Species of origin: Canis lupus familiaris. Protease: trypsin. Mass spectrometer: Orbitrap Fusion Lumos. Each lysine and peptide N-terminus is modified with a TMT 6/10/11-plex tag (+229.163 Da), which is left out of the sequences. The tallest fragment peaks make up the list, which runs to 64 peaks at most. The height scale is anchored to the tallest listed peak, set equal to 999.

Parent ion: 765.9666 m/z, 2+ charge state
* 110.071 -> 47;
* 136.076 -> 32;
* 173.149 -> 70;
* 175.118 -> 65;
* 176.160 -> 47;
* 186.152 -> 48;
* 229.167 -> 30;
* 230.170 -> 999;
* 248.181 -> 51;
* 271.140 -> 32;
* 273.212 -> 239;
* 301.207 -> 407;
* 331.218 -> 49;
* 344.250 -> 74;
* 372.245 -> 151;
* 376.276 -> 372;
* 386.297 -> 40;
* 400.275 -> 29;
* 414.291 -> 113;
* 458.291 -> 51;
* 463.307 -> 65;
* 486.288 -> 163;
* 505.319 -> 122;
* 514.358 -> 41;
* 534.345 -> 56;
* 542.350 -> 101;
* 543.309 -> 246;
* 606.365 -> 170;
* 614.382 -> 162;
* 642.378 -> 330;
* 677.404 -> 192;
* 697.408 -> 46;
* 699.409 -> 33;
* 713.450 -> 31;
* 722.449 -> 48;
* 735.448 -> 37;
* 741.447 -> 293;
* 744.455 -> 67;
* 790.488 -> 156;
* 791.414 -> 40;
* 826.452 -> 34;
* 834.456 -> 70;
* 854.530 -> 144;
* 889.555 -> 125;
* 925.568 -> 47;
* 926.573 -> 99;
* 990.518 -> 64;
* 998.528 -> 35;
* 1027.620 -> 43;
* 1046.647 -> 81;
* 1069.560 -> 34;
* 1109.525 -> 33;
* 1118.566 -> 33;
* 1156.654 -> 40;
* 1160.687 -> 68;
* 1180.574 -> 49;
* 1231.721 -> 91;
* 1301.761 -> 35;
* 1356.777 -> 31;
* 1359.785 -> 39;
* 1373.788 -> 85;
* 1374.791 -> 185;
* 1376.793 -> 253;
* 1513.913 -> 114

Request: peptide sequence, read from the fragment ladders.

The precursor m/z of 765.9666 at charge 2+ translates to a neutral mass of 1529.919 Da.

Stepping through the y ions from the C-terminus, beginning from water plus a proton (19.018):
y1 376.276: +357.258 = K(+229.16)
y2 505.319: +129.043 = E
y3 606.365: +101.046 = T
y4 677.404: +71.039 = A
y5 790.488: +113.084 = L/I
y6 889.555: +99.067 = V
Final y -> MH+: 641.37 = an open gap

From a start of one proton (1.007), the b ions read from the N-terminal end:
b1 301.207: +300.200 = A with the terminal +229.16
b2 372.245: +71.038 = A
b3 486.288: +114.043 = N
b4 543.309: +57.021 = G
b5 642.378: +99.069 = V
b6 741.447: +99.069 = V
b7 854.530: +113.083 = L/I
b8 925.568: +71.038 = A
From the end of the b ladder to the whole peptide (MH+, less water): 587.35 = an open gap

The spectrum is assigned to AANGVVLATEK, calculated mass 1529.918 Da. Note that the steps do not separate L from I.

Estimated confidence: confident, 99%
Marked peaks:
- y1, 376.28
- y2, 505.32
- y3, 606.37
- y4, 677.40
- y5, 790.49
- y6, 889.56
- b1, 301.21
- b2, 372.25
- b3, 486.29
- b4, 543.31
- b5, 642.38
- b6, 741.45
- b7, 854.53
- b8, 925.57
- a1, 273.21
- a2, 344.25
- a3, 458.29
- a5, 614.38
- a6, 713.45
- int(NGV), 271.14
- intact tag, 230.17